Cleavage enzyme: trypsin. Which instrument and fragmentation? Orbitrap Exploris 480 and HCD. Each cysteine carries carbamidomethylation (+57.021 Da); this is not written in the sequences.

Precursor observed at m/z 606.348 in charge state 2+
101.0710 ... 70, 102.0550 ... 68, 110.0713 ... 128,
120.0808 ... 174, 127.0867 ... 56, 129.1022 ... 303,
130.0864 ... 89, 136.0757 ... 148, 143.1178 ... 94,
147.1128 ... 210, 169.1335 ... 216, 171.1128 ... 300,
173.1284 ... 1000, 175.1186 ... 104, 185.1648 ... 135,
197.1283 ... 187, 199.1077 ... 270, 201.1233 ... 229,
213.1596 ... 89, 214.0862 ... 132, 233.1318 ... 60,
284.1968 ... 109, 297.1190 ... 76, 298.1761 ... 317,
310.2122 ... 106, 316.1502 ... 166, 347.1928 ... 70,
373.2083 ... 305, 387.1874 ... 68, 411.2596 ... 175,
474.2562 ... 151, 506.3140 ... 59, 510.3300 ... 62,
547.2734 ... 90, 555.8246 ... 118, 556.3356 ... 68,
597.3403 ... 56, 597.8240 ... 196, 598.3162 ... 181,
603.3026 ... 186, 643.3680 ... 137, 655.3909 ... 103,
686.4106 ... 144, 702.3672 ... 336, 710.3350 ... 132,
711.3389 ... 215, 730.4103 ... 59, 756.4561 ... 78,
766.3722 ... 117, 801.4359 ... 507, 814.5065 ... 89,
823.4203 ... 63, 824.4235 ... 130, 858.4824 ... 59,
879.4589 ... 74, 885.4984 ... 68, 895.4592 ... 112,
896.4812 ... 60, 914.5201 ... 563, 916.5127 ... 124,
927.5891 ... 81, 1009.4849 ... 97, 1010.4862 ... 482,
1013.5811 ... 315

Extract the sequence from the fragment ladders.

The precursor m/z of 606.348 at charge 2+ translates to a neutral mass of 1210.681 Da.

y-ion series, C-terminus onward, starting at 19.018 (water plus a proton):
y1 147.1128: +128.0950 = K
y3 373.2083: +226.0955 = a gap that may be E + P (this step gives no order)
y4 474.2562: +101.0479 = T
y5 603.3026: +129.0464 = E
y6 702.3672: +99.0646 = V
y7 801.4359: +99.0687 = V
y8 914.5201: +113.0842 = L/I
y9 1013.5811: +99.0610 = V
MH+ minus the last y ion: 198.11 = a gap that may be P + T (this step gives no order)

b ions in order from the N-terminus, measured from a proton (1.007):
b2 199.1077: +198.1004 = a gap that may be P + T (this step gives no order)
b3 298.1761: +99.0684 = V
b4 411.2596: +113.0835 = L/I
b5 510.3300: +99.0704 = V

Result: {198.1004}VLVVET{226.0955}K, incomplete where a mass is shown. I and L are not distinguished.

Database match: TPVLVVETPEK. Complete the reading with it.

- TP: calculated 198.100, observed 198.1004
- PE: calculated 226.095, observed 226.0955
The peptide's calculated mass is 1210.681 Da.

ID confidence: 99%
Fragment matches: y1 (147.11) | y3 (373.21) | y4 (474.26) | y5 (603.30) | y6 (702.37) | y7 (801.44) | y8 (914.52) | y9 (1013.58) | y10^2 (555.82) | b2 (199.11) | b3 (298.18) | b4 (411.26) | b5 (510.33) | y1-H2O (129.10) | y1-NH3 (130.09) | a2 (171.11) | precursor-H2O^2 (597.34) | PVL internal (310.21) | imm. E (102.06)
Probably co-isolated: SIDALYAEAEK (2+), giving b2 (201.12) | b3 (316.15) | y3 (347.19) | b4 (387.19) | y5 (547.27) | y6 (710.34) | y7 (823.42) | y9 (1009.48)